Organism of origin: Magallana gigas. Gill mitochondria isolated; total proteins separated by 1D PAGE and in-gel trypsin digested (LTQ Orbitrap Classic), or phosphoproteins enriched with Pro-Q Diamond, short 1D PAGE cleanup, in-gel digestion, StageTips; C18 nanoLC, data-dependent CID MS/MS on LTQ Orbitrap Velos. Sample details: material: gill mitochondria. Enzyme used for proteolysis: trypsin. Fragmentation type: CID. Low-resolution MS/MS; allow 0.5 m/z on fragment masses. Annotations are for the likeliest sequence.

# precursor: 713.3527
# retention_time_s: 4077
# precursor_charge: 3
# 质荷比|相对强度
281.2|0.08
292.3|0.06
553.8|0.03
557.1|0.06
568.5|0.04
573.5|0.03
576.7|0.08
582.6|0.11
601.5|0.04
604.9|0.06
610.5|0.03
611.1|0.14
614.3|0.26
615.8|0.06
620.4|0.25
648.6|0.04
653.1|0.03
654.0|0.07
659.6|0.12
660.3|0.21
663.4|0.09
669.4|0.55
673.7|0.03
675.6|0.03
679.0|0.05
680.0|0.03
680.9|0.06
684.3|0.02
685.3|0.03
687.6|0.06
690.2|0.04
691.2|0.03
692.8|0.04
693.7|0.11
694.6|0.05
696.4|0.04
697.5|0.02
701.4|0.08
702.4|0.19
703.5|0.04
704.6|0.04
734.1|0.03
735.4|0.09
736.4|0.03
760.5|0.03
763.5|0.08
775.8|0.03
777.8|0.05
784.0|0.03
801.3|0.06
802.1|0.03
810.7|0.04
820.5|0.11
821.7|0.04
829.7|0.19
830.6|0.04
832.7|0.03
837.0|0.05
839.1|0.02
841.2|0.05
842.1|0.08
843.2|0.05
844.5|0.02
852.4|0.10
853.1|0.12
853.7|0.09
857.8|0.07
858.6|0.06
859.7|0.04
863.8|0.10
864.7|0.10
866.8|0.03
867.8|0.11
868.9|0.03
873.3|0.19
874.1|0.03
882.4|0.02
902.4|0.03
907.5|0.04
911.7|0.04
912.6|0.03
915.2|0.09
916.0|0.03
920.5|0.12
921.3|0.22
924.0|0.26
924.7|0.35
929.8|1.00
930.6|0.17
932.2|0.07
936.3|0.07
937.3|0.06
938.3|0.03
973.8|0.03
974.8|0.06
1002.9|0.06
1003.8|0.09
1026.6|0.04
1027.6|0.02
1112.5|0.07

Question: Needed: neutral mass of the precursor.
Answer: 2137.036 Da, which is the difference m/z − 1.00728 multiplied by 3.

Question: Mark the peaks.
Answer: 281.2 -> y2 +FD, 902.4 -> y7, 1112.5 -> y9 +PL, 702.4 -> y11++ +QY, 867.8 -> y14++ +NTD, 924.0 -> y15++ +L, 292.3 -> b2 +YK, 620.4 -> b5 +LNT, 735.4 -> b6 +D, 1026.6 -> b8 +QY, 829.7 -> b13++, 873.3 -> b14++ +S, 582.6 -> b14+++, 929.8 -> b15++ +L, 669.4 -> b16+++ +F, 820.5 -> b13-H2O++, 920.5 -> b15-H2O++, 736.4 -> b6 M+1, 1027.6 -> b8 M+1

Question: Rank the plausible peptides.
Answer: YKLNTDQYPLHFHSLFD
Conf.: secure, 99%

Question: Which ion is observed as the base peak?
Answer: The peak at m/z 929.8 is the ion b15++, which here means the first 15 residues (YKLNTDQYPLHFHSL), charge 2+.

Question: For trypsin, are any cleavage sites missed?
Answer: The count is 1, after K2.

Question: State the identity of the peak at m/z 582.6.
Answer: Peak at m/z 582.6, assigned b14+++: the first 14 residues (YKLNTDQYPLHFHS), charge 3+.